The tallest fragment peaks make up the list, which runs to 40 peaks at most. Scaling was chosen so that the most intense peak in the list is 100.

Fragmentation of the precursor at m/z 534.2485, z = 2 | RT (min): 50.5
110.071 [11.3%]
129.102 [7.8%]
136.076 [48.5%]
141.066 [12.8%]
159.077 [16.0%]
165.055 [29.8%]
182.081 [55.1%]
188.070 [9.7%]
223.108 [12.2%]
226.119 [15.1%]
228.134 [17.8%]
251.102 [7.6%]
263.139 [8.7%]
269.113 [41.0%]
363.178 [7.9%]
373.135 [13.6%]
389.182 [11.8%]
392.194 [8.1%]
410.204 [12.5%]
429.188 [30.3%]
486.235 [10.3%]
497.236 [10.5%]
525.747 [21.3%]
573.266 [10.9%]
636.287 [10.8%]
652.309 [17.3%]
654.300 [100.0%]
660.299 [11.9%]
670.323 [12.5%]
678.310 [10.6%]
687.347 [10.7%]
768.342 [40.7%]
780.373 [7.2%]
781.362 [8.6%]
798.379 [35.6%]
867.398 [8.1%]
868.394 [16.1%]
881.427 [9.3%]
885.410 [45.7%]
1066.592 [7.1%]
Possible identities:
- GEINPQHSW (prob. 0.99)
Modifications: none; Elemental formula: C47H66N14O15; Calculated mass: 1066.4832 Da; Share of listed intensity explained: 29%; Bond coverage: 4 of 8; Species: Homo sapiens; Observed mass: 1066.482 Da; Residues whose order the peaks leave open: G1-E2, P5-Q6, H7-W9
Peak identities: y5 = 654.300; y6 = 768.342; y3 = 429.188; a2 = 159.077; Imm-H = 110.071; y5-H2O = 636.287; y7 = 881.427; int(PQH) = 363.178
Apparently also in the isolation window: YPQPPSQSY [z=2] - y1 = 182.081; y2 = 269.113; b3 = 389.182; b4 = 486.235; b6 = 670.323; y6 = 678.310; b7 = 798.379; b8 = 885.410

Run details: The sample derives from Homo sapiens. Conditions of this sample: material: primary tumor tissue (sigmoid colon); clinical group: colon adenocarcinoma; extract: HLA class I peptides (W6/32 immunoprecipitation). No protease was added before measurement. Mass spectrometer: Orbitrap Ascend.